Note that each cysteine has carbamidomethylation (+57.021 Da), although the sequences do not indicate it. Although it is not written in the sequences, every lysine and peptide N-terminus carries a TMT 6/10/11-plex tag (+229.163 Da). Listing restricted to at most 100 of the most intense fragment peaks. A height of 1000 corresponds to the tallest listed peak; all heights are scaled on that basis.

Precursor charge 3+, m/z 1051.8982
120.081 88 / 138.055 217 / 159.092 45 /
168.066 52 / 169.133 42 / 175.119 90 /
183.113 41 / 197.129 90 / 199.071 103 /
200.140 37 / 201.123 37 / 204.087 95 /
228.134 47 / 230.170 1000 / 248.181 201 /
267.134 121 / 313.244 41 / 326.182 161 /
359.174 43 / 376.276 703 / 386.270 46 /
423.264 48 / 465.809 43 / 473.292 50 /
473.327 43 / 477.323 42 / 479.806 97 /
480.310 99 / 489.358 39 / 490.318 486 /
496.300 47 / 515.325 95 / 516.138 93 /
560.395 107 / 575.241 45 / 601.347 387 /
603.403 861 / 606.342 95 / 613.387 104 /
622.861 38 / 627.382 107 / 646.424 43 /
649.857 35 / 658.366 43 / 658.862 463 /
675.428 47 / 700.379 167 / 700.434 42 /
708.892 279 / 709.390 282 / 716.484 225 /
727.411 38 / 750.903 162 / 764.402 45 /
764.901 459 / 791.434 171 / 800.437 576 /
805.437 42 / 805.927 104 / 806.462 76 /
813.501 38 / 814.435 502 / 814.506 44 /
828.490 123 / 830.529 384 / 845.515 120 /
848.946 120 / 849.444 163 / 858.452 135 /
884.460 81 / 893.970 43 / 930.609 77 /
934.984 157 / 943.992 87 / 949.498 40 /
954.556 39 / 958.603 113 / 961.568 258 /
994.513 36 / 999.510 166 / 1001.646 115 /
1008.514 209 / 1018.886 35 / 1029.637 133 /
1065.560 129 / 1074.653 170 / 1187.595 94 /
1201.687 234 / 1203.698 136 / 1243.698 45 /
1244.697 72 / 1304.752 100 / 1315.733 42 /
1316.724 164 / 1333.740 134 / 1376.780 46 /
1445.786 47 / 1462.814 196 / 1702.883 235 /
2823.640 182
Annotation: 376.276 -> y1 +K; 490.318 -> y2 +N; 603.403 -> y3 +L; 716.484 -> y4 +I; 830.529 -> y5 +N; 961.568 -> y6 +M; 1074.653 -> y7 +L; 1203.698 -> y8 +E; 1304.752 -> y9 +T; 1462.814 -> y11 +SA; 386.270 -> b1 +R; 646.424 -> b3 +LF; 845.515 -> b5 +AQ; 423.264 -> b5 2+; 958.603 -> b6 +L; 479.806 -> b6 2+; 1029.637 -> b7 +A; 515.325 -> b7 2+; 1201.687 -> b9 +GD; 601.347 -> b9 2+; 1316.724 -> b10 +D; 658.862 -> b10 2+; 473.292 -> y2-NH3; 813.501 -> y5-NH3; 1445.786 -> y11-NH3; 700.434 -> b4-NH3; 828.490 -> b5-NH3; 649.857 -> b10-H2O 2+; 930.609 -> a6; 1001.646 -> a7; 359.174 -> int LMN; 120.081 -> Imm-F; 230.170 -> whole tag; 480.310 -> b6 2+ isotope
Proposed sequence: RLFAQLAGDDM[Oxidation]EVSATELMNILNK
Conf.: almost certain, 99%
Mods: oxidation on M11
Elemental formula: C131[13C]8H231N33[15N]2O43S2
Explained intensity: 49%
Cleavages seen: 17 of 23
From protein: Calpain small subunit 1 (CAPNS1, P04632)
Location: 103-126
Taxon: Homo sapiens
Neutral mass: 3152.673 Da
Stretches of unproven order: L2-F3, A4-Q5, G8-D9, M11-V13, S14-A15

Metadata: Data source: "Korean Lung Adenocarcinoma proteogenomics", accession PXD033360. organism=Homo sapiens. Sample conditions: material: lung tissue; clinical group: never-smoker lung adenocarcinoma without EGFR or ALK alteration; extract: tryptic peptides, high-pH reversed-phase fraction, global proteome; fraction: 20. Peptides were produced with trypsin as the protease. Acquired on Q Exactive with HCD.